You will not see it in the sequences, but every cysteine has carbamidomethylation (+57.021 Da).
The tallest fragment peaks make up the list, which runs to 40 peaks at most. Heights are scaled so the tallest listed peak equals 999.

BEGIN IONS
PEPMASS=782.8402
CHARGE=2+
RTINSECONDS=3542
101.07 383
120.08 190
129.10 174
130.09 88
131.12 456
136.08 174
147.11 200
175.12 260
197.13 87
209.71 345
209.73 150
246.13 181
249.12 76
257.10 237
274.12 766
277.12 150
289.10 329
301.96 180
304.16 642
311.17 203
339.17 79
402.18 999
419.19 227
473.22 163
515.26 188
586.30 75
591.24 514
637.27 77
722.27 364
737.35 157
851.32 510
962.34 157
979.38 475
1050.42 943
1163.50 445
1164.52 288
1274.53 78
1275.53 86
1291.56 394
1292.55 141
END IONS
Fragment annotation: 175.12 [y1 +R], 304.16 [y2 +E], 419.19 [y3 +D], 591.24 [y5 +GD], 722.27 [y6 +M], 851.32 [y7 +E], 979.38 [y8 +Q], 1050.42 [y9 +A], 1163.50 [y10 +L], 1291.56 [y11 +Q], 274.12 [b2 +LC], 402.18 [b3 +Q], 515.26 [b4 +L], 586.30 [b5 +A], 962.34 [y8-NH3], 1274.53 [y11-NH3], 637.27 [y11-H2O++], 246.13 [a2], 289.10 [int CQ], 473.22 [int CQLA], 101.07 [immonium Q]
Interpretation: LCQLAQEMGDDER - secure
Elemental formula: C61H101N19O25S2 | Calculated monoisotopic mass: 1563.6657 Da | Precursor error: +0.1 ppm | Cleavages seen: 10 of 12 | Order taken from the database: L1-C2, G9-D10

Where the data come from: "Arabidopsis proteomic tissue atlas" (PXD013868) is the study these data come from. Taxon: Arabidopsis thaliana. Sample conditions: strain: Columbia-0; genotype: wild type. The protease used was trypsin. Acquisition: HCD on Q Exactive HF.